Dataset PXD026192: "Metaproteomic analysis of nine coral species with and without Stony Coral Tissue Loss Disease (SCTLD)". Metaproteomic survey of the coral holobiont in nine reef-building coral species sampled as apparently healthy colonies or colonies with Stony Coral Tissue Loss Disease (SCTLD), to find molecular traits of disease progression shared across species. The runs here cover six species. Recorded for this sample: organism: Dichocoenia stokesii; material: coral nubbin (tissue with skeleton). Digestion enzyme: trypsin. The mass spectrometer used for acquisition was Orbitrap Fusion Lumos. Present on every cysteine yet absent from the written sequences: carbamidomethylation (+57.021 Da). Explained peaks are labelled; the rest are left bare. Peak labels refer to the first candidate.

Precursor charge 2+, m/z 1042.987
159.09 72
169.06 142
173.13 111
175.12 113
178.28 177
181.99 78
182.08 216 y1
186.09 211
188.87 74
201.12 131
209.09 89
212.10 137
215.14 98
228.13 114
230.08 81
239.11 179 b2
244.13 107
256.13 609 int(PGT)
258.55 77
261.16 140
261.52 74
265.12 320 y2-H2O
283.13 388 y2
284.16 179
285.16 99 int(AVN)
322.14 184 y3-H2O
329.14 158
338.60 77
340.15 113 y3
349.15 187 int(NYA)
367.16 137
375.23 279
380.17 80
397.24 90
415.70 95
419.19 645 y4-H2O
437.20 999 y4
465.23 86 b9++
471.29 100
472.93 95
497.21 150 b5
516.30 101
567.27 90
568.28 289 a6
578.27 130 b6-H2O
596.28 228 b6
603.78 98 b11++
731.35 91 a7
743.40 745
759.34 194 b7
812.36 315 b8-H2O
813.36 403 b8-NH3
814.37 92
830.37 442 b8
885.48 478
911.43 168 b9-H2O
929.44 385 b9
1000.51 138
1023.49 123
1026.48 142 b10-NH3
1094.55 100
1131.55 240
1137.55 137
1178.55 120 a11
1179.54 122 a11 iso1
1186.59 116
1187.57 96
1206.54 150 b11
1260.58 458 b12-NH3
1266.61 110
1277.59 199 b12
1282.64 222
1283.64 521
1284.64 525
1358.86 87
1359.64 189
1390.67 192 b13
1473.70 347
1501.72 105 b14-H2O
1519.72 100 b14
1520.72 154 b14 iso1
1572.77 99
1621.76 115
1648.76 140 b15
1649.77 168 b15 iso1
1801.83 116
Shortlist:
1) HTGSNVYAVNYALEEPGTY [firm]
Mods: none; Intensity explained: 53%; Backbone bonds with an ion: 14 of 18; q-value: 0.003; Specificity: one end was not made by the enzyme; Order not fixed by the main ion series: H1-T2, G3-N5, N10-Y11